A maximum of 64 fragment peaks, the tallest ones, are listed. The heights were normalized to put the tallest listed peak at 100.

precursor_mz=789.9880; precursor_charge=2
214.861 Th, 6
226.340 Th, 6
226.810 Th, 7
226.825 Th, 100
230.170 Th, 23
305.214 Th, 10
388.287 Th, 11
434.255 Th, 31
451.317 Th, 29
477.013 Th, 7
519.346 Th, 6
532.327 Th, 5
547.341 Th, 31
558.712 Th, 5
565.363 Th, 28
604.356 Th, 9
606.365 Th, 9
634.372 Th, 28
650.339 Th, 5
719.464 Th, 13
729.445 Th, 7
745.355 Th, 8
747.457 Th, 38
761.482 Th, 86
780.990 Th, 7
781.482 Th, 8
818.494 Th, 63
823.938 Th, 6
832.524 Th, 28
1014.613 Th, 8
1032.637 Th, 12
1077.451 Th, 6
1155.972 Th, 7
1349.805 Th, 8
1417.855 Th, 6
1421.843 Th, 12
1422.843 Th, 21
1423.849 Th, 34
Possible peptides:
  [+304.2071]-EISLAPVNK[+304.2071] - very high
Modifications: a TMTpro tag on the N-terminus and a TMTpro tag on K9
Error: -1.5 ppm
Bonds covered: 7 of 8
Observed mass: 1577.961 Da
Residues the ladder does not order: P6-V7
Fragment assignments:
ion	m/z
tag ion	305.214
b1	434.255
y1	451.317
a2	519.346
b2	547.341
y2	565.363
b3	634.372
a4	719.464
b4-H2O	729.445
b4	747.457
y4	761.482
prec-H2O^2	780.990
prec-NH3^2	781.482
b5	818.494
y5	832.524
b7	1014.613
y7	1032.637

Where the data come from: The digesting enzyme was trypsin. The mass spectrometer used for acquisition was Orbitrap Fusion Lumos.